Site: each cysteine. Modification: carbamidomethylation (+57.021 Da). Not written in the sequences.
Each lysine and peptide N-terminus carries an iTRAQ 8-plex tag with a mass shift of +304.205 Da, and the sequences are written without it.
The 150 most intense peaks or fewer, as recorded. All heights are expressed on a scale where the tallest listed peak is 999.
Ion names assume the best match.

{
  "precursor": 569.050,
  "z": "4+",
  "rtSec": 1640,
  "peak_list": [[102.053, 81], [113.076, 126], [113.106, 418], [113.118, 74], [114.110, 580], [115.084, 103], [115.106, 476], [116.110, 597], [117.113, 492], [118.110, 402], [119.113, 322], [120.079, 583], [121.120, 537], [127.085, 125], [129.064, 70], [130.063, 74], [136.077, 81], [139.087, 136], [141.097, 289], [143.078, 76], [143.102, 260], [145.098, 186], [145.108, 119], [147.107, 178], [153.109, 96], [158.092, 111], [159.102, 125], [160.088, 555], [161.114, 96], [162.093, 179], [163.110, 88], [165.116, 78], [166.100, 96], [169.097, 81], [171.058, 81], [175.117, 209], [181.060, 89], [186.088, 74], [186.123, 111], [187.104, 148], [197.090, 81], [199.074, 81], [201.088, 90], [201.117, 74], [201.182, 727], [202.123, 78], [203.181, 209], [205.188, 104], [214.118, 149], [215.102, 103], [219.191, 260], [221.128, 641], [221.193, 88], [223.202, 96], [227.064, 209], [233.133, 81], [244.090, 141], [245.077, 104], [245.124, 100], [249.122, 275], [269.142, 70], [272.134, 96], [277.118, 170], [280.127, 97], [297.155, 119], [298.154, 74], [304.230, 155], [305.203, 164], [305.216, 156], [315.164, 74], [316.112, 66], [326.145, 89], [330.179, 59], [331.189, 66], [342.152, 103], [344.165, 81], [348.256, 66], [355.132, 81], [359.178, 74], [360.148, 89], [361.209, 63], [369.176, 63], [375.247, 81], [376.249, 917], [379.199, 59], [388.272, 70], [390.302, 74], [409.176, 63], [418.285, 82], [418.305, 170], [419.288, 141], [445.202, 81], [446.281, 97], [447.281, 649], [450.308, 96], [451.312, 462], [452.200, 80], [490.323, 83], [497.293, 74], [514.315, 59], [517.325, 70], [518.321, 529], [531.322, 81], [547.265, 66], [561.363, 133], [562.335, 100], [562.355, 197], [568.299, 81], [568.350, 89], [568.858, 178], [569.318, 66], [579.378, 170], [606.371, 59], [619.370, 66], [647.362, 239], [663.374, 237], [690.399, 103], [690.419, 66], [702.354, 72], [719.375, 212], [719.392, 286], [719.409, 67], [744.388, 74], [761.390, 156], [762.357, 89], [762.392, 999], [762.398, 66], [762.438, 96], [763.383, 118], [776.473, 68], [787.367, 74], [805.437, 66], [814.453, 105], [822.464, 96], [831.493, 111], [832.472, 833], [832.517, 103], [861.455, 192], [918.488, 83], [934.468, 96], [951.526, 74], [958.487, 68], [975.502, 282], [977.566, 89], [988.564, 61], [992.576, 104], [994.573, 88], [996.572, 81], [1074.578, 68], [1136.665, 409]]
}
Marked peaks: 451.31 y1, 579.38 y2, 822.46 y4, 376.25 b1, 447.28 b2, 518.32 b3, 647.36 b4, 762.39 b5, 861.46 b6, 975.50 b7, 1074.58 b8, 561.36 y2-18, 562.36 y2-17, 690.40 y3-17, 805.44 y4-17, 934.47 y5-17, 744.39 b5-18, 958.49 b7-17, 348.26 a1, 419.29 a2, 490.32 a3, 619.37 a4, 297.16 int NVT-18, 315.16 int NVT, 316.11 int AED, 102.05 Imm-E, 113.11 reporter, 113.12 reporter, 114.11 reporter, 115.11 reporter, 116.11 reporter, 117.11 reporter, 118.11 reporter, 119.11 reporter, 121.12 reporter
Leading candidate: AAAEDVNVTFEDQQK (confidence 99%)
Modifications: only the fixed ones | Molecular formula: C84[13C]14H157N25[15N]2O34 | Theoretical neutral mass: 2272.1797 Da | Bond coverage: 11 of 14 | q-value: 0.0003 | Taxon: Mus musculus | Measured neutral mass: 2272.171 Da | Order not fixed by the main ion series: T9-E11, D12-Q13

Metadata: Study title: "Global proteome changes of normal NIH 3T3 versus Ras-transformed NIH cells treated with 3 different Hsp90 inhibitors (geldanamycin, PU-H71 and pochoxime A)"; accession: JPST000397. The specimen is from Mus musculus. Experimental condition: material: cultured fibroblast cells; time: 24 h treatment; medium: DMEM with 10% fetal bovine serum; mixed in run: normal NIH-3T3 and Ras-transformed NIH-3T3 cells treated with vehicle (DMSO), geldanamycin, PU-H71 or pochoxime A. Proteins were digested with trypsin. The measurements were made on TripleTOF 5600.